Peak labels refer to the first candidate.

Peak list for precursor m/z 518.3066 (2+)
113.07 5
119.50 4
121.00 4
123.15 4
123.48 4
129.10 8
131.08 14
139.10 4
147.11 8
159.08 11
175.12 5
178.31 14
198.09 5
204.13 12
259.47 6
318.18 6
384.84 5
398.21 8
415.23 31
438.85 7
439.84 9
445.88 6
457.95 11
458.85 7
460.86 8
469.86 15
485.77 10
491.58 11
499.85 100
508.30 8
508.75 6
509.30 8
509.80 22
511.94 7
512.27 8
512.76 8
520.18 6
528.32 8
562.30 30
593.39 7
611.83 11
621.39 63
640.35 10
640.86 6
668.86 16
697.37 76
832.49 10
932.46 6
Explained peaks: y1-H2O 129.10; y1 147.11; y2 204.13; y3 318.18; y4-NH3 398.21; y4 415.23; b4 508.30; parent-H2O++ 509.30; parent-NH3++ 509.80; y5 528.32; a5 593.39; b5 621.39; b7 832.49
ID: TRHLLPNGK (confidence 98%)
Molecular formula: C45H78N16O12; Precursor mass error: +0.1 ppm; Share of listed intensity explained: 30%; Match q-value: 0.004

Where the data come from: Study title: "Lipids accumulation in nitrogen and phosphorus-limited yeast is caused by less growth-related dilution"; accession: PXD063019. Species in the dataset: Yarrowia lipolytica and Rhodotorula toruloides. Recorded for this sample: strain: IFO0880; material: cells; method: label-free data-dependent acquisition, Orbitrap Fusion Lumos. The peptides result from digestion with trypsin. Fragmentation was carried out by HCD.